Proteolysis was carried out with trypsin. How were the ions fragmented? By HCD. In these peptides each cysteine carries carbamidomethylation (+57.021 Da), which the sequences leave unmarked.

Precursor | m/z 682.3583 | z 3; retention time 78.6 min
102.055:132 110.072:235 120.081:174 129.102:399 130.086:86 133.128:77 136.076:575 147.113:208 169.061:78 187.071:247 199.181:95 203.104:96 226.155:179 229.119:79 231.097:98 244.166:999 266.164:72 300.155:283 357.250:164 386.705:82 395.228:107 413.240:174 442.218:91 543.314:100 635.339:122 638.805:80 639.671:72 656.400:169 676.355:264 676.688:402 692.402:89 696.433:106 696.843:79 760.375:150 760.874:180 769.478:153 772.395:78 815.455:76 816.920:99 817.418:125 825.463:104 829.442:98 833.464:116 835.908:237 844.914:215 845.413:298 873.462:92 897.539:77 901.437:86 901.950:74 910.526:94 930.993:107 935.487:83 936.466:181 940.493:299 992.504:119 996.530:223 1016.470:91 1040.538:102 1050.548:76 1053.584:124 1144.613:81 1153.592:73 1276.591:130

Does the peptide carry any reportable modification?
No.

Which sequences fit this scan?
EGILIKDFLDEHYDIPK
Estimated confidence: 0.99

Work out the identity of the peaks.
a1 102.055, immonium H 110.072, immonium F 120.081, y1-H2O 129.102, y1-NH3 130.086, immonium Y 136.076, y1 147.113, b2-H2O 169.061, b2 187.071, y2-H2O 226.155, internal LD 229.119, y2 244.166, b3 300.155, y3 357.250, y6(2+) 386.705, b4-H2O 395.228, b4 413.240, y7-H2O(2+) 442.218, y5 635.339, y10(2+) 638.805, parent-H2O(3+) 676.355, parent-NH3(3+) 676.688, y12(2+) 760.375, y12(2+) iso1 760.874, y6 772.395, y13(2+) 816.920, y13(2+) iso1 817.418, b14-H2O(2+) 835.908, b14(2+) 844.914, b14(2+) iso1 845.413, y14(2+) 873.462, y7 901.437, y8 1016.470, b10 1144.613

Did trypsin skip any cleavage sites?
1, on the C-terminal side of K6.

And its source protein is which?
SHC SH2 domain-binding protein 1 (SHCBP1, Q8NEM2), residues 512 to 528.

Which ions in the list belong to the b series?
b2, b3, b4, b10 and b14.

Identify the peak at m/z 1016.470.
m/z 1016.470 represents y8, namely the last 8 residues (DEHYDIPK), charge 1+.